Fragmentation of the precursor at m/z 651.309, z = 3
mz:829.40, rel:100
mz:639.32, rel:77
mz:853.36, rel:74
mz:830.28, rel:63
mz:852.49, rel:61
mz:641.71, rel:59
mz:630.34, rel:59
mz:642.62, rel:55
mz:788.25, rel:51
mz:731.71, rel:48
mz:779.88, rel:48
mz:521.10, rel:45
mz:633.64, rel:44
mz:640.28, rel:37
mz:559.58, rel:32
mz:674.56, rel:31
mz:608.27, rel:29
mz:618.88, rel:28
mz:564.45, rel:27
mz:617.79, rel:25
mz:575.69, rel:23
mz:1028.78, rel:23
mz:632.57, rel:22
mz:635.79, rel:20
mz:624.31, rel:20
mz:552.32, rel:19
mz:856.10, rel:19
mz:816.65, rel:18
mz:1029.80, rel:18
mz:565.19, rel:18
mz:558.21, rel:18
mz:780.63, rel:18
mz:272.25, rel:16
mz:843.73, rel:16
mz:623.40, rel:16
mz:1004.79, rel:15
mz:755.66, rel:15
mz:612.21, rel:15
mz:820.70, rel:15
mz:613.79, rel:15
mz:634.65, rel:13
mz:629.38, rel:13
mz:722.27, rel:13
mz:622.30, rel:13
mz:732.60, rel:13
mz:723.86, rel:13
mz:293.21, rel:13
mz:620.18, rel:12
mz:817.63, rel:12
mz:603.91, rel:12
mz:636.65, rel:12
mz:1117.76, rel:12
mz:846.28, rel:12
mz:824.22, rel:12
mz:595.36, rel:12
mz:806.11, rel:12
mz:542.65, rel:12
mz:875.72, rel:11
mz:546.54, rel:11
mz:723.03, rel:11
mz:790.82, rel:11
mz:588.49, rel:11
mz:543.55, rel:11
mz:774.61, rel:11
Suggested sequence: TM(ox)EINPDNSIM(ox)EELRK
ID confidence: highly likely
Calculated mass: 1950.9027 Da; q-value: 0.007
Peaks accounted for: 674.56 (y11²⁺ or y5); 731.71 (y12²⁺); 788.25 (y13²⁺); 852.49 (y14²⁺)

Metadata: The sample was taken from Selaginella moellendorffii. Recorded for this sample: run type: fraction series; material: green tissue; extract: native protein extract, size exclusion chromatography; fraction: SEC fraction 04. Protease for the digest: trypsin. The instrument in this experiment was Orbitrap Fusion Lumos. Low-resolution MS/MS; allow 0.5 m/z on fragment masses.